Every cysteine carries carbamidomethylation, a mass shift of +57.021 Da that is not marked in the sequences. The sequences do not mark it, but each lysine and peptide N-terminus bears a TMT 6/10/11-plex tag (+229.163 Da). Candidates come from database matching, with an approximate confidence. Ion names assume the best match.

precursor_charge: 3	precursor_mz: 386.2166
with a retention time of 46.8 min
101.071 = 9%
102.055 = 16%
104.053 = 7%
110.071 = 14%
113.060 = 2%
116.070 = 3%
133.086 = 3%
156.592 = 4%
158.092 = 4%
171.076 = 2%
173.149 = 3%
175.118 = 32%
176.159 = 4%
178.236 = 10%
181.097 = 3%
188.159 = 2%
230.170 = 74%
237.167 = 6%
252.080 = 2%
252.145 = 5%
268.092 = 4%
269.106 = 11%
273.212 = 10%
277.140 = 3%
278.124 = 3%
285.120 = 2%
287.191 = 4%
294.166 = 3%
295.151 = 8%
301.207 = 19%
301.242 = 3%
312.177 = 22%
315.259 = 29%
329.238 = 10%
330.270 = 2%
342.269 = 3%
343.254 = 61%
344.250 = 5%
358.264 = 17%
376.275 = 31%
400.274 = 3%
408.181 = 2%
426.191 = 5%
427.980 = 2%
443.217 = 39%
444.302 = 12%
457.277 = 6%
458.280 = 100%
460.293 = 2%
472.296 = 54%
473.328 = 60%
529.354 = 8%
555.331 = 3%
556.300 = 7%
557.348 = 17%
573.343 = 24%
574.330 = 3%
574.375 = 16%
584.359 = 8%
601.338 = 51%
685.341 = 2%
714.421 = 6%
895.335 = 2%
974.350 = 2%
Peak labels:
230.170  whole tag
343.254  b1
472.296  b2
601.338  b3
443.217  y3
175.118  y1
315.259  a1
573.343  a3
312.177  y2
102.055  imm. E
110.071  imm. H
444.302  a2
269.106  internal MH
295.151  y2-NH3
104.053  imm. M
556.300  y4
714.421  b4
426.191  y3-NH3
158.092  y1-NH3
156.592  y2++
294.166  y2-H2O
685.341  y5
Suggested sequence: LEEIMHR
Confidence: very strong, 99%
Molecular formula: C47[13C]4H86N13[15N]O14S | Calculated monoisotopic mass: 1155.6273 Da | Precursor error: +0.6 ppm | Organism: Felis catus | Neutral mass: 1155.628 Da

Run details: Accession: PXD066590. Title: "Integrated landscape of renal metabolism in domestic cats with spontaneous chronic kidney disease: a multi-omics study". The origin of the sample is Felis catus. The sample: material: kidney cortex. Proteins were digested with trypsin. Instrument | Orbitrap Fusion Lumos.